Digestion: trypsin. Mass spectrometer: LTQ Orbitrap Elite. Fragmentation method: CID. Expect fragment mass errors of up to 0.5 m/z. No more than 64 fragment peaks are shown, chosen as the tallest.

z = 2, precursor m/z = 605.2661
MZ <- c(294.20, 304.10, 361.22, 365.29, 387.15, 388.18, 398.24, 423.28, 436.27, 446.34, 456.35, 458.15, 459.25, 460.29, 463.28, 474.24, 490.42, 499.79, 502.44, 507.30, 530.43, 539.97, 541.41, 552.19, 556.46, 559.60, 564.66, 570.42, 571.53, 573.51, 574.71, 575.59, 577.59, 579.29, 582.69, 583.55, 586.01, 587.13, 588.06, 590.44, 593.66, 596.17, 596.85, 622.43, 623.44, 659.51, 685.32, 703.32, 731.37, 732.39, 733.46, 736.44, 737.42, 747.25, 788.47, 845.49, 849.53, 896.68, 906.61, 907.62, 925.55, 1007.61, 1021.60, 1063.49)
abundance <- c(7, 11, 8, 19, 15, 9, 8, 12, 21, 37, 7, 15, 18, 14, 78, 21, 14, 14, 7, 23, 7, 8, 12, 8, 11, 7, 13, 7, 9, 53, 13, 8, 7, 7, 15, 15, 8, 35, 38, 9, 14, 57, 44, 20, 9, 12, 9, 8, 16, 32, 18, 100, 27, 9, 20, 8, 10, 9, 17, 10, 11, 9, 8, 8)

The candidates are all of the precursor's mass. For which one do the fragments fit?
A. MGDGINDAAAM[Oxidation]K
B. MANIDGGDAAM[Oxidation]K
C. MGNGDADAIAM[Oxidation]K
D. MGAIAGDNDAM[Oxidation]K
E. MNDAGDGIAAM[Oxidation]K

The answer is A, MGDGINDAAAM[Oxidation]K. Compare the matched b and y ions: 17 for A, 8 for B, 8 for C, 6 for D and 9 for E.

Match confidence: 0.99
Identified fragments:
mz,ion
736.44,y7
596.17,precursor-H2O++
446.34,a5
737.42,y7 iso1
507.30,y5
474.24,b5
436.27,y4
622.43,y6
365.29,y3
906.61,y9
304.10,b3
907.62,y9 iso1
849.53,y8
623.44,y6 iso1
685.32,b7-H2O
1021.60,y10
845.49,b9
1063.49,b11
361.22,b4
539.97,y11++
703.32,b7
570.42,b6-H2O
502.44,y10-H2O++
294.20,y2
456.35,b5-H2O